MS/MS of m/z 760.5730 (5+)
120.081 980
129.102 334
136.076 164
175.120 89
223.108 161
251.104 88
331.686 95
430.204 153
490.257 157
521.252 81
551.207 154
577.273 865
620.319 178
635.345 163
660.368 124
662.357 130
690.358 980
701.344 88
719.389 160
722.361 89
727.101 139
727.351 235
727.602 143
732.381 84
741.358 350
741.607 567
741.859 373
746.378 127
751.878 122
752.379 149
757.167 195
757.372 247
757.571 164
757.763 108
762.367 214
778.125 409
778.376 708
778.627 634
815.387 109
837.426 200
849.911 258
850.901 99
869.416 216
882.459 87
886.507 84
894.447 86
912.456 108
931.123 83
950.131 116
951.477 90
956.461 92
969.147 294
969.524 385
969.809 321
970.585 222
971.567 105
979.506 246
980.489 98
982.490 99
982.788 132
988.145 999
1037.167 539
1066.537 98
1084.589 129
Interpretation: SRADFIFGGGGKYFTQRPDGRDIFQEMQAQGYR
Probability: 90%
Could also be: none
Theoretical neutral mass: 3797.8121 Da | Mass error: +4.3 ppm | Matched intensity: 45% | Protein: Alkaline phosphatase (Amuc_0870, B2UQG8) | Location: 174-206 | Organism: Akkermansia muciniphila | Measured neutral mass: 3797.829 Da | Order taken from the database: S1-D4, G11-K12, Y13-F14, T15-D19, G20-M27, Q28-Y32
Fragment ions:
120.081 980 F immonium
129.102 334 ?
136.076 164 Y immonium
175.120 89 y1
223.108 161 ?
251.104 88 ?
331.686 95 ?
430.204 153 b4
490.257 157 ?
521.252 81 ?
551.207 154 ?
577.273 865 b5
620.319 178 ?
635.345 163 ?
660.368 124 ?
662.357 130 ?
690.358 980 b6
701.344 88 ?
719.389 160 ?
722.361 89 y6
727.101 139 ?
727.351 235 ?
727.602 143 ?
732.381 84 ?
741.358 350 ?
741.607 567 ?
741.859 373 ?
746.378 127 ?
751.878 122 ?
752.379 149 b14^2
757.167 195 prec-17^5
757.372 247 prec-17^5 13C
757.571 164 prec-17^5 13C2
757.763 108 ?
762.367 214 ?
778.125 409 ?
778.376 708 ?
778.627 634 ?
815.387 109 ?
837.426 200 b7
849.911 258 y14^2
850.901 99 ?
869.416 216 y21^3
882.459 87 ?
886.507 84 ?
894.447 86 b8
912.456 108 ?
931.123 83 y23^3
950.131 116 y24^3
951.477 90 b9
956.461 92 ?
969.147 294 y25^3
969.524 385 ?
969.809 321 ?
970.585 222 ?
971.567 105 ?
979.506 246 ?
980.489 98 ?
982.490 99 ?
982.788 132 ?
988.145 999 y26^3
1037.167 539 y27^3
1066.537 98 ?
1084.589 129 ?

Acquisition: The analysed material came from Akkermansia muciniphila ATCC BAA-835. Experimental condition: strain: MucT (ATCC BAA-835); material: cells; medium: basal medium; treatment: vehicle control; time: 12 h. The peptides result from digestion with trypsin. These are HCD spectra acquired on Orbitrap Exploris 480.